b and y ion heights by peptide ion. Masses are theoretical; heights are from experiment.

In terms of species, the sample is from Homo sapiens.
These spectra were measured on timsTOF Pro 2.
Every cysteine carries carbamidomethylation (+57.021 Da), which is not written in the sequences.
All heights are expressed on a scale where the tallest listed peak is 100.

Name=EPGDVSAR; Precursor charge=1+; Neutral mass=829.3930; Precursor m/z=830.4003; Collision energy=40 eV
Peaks
<399.1510, 21> b4
<432.2565, 100> y4
<547.2834, 48> y5
<656.2886, 77> b7
<701.3577, 92> y7

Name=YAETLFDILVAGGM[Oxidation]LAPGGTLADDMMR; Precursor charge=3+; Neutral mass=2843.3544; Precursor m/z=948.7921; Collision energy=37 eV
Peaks
<364.1503, 23> b3
<437.1999, 64> y3
<465.1980, 70> b4
<552.2269, 26> y4
<578.2820, 19> b5
<582.2628, 100> y11^2+
<617.7814, 22> y12^2+
<667.2538, 19> y5
<725.3505, 32> b6
<738.2909, 21> y6
<776.3519, 18> y15^2+
<840.3774, 48> b7
<840.3811, 18> y17^2+
<851.3750, 43> y7
<889.9153, 52> y18^2+
<946.4573, 20> y19^2+
<1009.4442, 18> y9
<1066.5455, 9> b9
<1163.5183, 32> y11
<1165.6140, 8> b10
<1234.5554, 27> y12

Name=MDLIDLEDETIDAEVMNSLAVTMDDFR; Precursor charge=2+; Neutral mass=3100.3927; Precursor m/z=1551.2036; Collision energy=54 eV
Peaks
<552.2413, 40> y4
<683.2817, 96> y5
<784.3294, 100> y6
<883.3978, 21> y7
<954.4349, 45> y8
<1268.5940, 19> y11
<1288.5977, 53> b11
<1498.7029, 21> y13
<1603.7043, 19> b14

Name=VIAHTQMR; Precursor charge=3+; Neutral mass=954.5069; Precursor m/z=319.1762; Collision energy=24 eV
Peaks
<372.1845, 18> y6^2+
<434.2180, 21> y3
<535.2657, 100> y4
<672.3246, 69> y5
<743.3617, 16> y6

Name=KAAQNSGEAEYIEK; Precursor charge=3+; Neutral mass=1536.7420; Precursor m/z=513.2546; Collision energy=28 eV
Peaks
<389.2395, 100> y3
<513.2780, 45> b5
<552.3028, 68> y4
<657.3315, 18> b7
<681.3454, 43> y5
<857.4112, 93> b9
<938.4465, 79> y8